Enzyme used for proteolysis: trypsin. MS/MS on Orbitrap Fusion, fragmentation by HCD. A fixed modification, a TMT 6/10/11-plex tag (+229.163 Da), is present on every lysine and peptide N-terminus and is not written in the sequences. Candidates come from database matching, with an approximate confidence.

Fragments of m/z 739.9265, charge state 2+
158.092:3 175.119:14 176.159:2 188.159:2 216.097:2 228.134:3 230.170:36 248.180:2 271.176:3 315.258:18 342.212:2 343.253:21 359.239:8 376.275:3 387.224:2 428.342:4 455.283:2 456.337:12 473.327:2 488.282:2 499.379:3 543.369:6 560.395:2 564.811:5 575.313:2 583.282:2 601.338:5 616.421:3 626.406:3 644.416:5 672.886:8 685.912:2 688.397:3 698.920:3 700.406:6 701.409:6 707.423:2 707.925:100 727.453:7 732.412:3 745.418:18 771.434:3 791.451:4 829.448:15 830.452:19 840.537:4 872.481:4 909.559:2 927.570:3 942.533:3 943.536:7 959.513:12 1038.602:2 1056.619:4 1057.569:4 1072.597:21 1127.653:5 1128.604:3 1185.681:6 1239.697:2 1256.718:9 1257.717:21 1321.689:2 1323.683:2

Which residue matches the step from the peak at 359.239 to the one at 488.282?
The separation is 129.043, consistent with glutamate (E) at residue mass 129.043.

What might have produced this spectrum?
ILSTM(+15.99)LSEAIR, probability 0.99

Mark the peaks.
158.092 = y(1)-NH3 | 175.119 = y(1) | 230.170 = cleaved tag | 271.176 = y(2)-NH3 | 315.258 = a(1) | 342.212 = y(3)-NH3 | 343.253 = b(1) | 359.239 = y(3) | 428.342 = a(2) | 456.337 = b(2) | 488.282 = y(4) | 543.369 = b(3) | 575.313 = y(5) | 616.421 = a(4) | 626.406 = b(4)-H2O | 644.416 = b(4) | 688.397 = y(6) | 707.925 = precursor-CH4SO^2 | 727.453 = b(5)-CH4SO | 771.434 = y(7)-CH4SO | 791.451 = b(5) | 840.537 = b(6)-CH4SO | 872.481 = y(8)-CH4SO | 927.570 = b(7)-CH4SO | 959.513 = y(9)-CH4SO | 1072.597 = y(10)-CH4SO | 1127.653 = b(9)-CH4SO